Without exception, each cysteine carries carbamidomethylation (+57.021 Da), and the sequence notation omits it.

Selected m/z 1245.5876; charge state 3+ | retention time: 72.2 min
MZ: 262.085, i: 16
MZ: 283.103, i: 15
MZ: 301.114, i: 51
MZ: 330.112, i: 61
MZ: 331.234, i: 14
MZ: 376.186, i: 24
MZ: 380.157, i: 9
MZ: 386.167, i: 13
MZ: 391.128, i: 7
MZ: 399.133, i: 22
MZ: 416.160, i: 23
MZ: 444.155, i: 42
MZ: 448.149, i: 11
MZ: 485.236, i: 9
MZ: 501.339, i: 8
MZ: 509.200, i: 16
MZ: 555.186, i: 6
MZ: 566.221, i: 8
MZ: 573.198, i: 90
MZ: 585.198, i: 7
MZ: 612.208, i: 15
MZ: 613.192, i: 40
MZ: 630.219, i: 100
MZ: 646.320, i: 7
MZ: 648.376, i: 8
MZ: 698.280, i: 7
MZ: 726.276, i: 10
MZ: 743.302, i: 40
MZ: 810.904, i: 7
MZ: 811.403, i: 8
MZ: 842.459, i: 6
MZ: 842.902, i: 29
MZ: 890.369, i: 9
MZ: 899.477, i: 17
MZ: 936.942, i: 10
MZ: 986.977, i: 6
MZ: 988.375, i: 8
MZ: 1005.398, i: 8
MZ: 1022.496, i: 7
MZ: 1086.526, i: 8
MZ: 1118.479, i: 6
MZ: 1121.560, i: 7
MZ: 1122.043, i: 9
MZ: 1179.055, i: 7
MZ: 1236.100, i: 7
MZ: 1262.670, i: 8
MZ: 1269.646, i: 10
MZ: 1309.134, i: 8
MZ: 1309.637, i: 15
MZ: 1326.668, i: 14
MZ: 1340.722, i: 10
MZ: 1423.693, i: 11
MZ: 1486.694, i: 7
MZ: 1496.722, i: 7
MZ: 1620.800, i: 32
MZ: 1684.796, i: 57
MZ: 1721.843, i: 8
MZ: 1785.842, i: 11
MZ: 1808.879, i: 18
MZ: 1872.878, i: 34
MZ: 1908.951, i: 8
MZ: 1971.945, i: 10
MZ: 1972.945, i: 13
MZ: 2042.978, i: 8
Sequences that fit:
  [-17.0265]-QAM[+15.9949]NEGLFDIFIDAGAAVSTPTCGPCLGGHM[+15.9949]GILAK: 99%
Error: +4.3 ppm; Bonds covered: 22 of 35; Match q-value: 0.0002; Precursor neutral mass: 3733.741 Da
Interpreted peaks:
MZ: 262.085, i: 16, id: internal M[+15.9949]N
MZ: 283.103, i: 15, id: internal NEG-H2O
MZ: 301.114, i: 51, id: internal NEG
MZ: 330.112, i: 61, id: b3
MZ: 331.234, i: 14, id: y3
MZ: 376.186, i: 24, id: internal LFD
MZ: 380.157, i: 9, id: b4-CH4SO
MZ: 386.167, i: 13, id: n/a
MZ: 391.128, i: 7, id: internal M[+15.9949]NE
MZ: 399.133, i: 22, id: n/a
MZ: 416.160, i: 23, id: a4
MZ: 444.155, i: 42, id: b4
MZ: 448.149, i: 11, id: internal M[+15.9949]NEG
MZ: 485.236, i: 9, id: n/a
MZ: 501.339, i: 8, id: y5
MZ: 509.200, i: 16, id: b5-CH4SO
MZ: 555.186, i: 6, id: b5-H2O
MZ: 566.221, i: 8, id: b6-CH4SO
MZ: 573.198, i: 90, id: b5
MZ: 585.198, i: 7, id: n/a
MZ: 612.208, i: 15, id: b6-H2O
MZ: 613.192, i: 40, id: b6-NH3
MZ: 630.219, i: 100, id: b6
MZ: 646.320, i: 7, id: n/a
MZ: 648.376, i: 8, id: y6
MZ: 698.280, i: 7, id: n/a
MZ: 726.276, i: 10, id: b7-NH3
MZ: 743.302, i: 40, id: b7
MZ: 810.904, i: 7, id: y16-CH4SO++
MZ: 811.403, i: 8, id: y16-CH4SO++ isotope
MZ: 842.459, i: 6, id: y8
MZ: 842.902, i: 29, id: y16++
MZ: 890.369, i: 9, id: b8
MZ: 899.477, i: 17, id: y9
MZ: 936.942, i: 10, id: y18++
MZ: 986.977, i: 6, id: n/a
MZ: 988.375, i: 8, id: b9-NH3
MZ: 1005.398, i: 8, id: b9
MZ: 1022.496, i: 7, id: n/a
MZ: 1086.526, i: 8, id: n/a
MZ: 1118.479, i: 6, id: b10
MZ: 1121.560, i: 7, id: n/a
MZ: 1122.043, i: 9, id: n/a
MZ: 1179.055, i: 7, id: y24++
MZ: 1236.100, i: 7, id: n/a
MZ: 1262.670, i: 8, id: y13-CH4SO
MZ: 1269.646, i: 10, id: y12
MZ: 1309.134, i: 8, id: y26++
MZ: 1309.637, i: 15, id: y13-NH3
MZ: 1326.668, i: 14, id: y13
MZ: 1340.722, i: 10, id: n/a
MZ: 1423.693, i: 11, id: n/a
MZ: 1486.694, i: 7, id: y14
MZ: 1496.722, i: 7, id: y29++
MZ: 1620.800, i: 32, id: y16-CH4SO
MZ: 1684.796, i: 57, id: y16
MZ: 1721.843, i: 8, id: y17-CH4SO
MZ: 1785.842, i: 11, id: y17
MZ: 1808.879, i: 18, id: y18-CH4SO
MZ: 1872.878, i: 34, id: y18
MZ: 1908.951, i: 8, id: n/a
MZ: 1971.945, i: 10, id: y19
MZ: 1972.945, i: 13, id: y19 isotope
MZ: 2042.978, i: 8, id: y20

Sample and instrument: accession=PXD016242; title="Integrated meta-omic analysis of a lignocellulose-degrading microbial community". Sample details: organism: SEM1b microbial consortium (Ruminiclostridium thermocellum, Coprothermobacter proteolyticus, Methanothermobacter thermautotrophicus and others); material: cells from culture; medium: spruce cellulose medium; time: 23 h. Proteolytic enzyme: trypsin. Fragment spectra were generated by HCD and measured on Q Exactive.